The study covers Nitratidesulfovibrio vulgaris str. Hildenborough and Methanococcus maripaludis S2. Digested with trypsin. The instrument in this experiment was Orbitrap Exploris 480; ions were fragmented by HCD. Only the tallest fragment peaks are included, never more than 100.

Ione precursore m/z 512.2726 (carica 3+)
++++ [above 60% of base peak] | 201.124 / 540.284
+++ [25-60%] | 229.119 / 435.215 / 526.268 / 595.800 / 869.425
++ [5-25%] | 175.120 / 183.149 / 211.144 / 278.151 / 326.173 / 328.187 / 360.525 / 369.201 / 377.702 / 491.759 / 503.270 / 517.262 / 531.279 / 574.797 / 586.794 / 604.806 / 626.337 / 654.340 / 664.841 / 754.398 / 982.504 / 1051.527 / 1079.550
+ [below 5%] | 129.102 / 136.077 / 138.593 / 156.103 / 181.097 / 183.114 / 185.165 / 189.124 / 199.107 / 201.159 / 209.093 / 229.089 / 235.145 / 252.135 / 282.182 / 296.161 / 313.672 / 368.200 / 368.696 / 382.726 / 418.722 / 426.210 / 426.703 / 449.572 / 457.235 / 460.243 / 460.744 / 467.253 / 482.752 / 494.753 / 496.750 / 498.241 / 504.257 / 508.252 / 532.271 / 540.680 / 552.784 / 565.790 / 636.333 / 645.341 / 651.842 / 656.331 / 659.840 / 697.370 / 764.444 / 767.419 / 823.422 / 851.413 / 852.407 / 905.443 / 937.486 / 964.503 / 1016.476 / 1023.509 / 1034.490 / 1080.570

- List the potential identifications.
  DLVEPLNGAKEGHR - near certain

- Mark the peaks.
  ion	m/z
y1	175.12
a2	201.12
b2	229.12
y5^2	313.67
int(VEP)	326.17
b3	328.19
y7-18^2	368.70
y3	369.20
y7^2	377.70
y8-17^2	426.21
b4	457.24
y9-17^2	482.75
y4	498.24
y10-17^2	531.28
b11-18^2	574.80
y11-17^2	595.80
y5	626.34
y12-17^2	645.34
y6	697.37
y7	754.40
y8-17	851.41
y9-17	964.50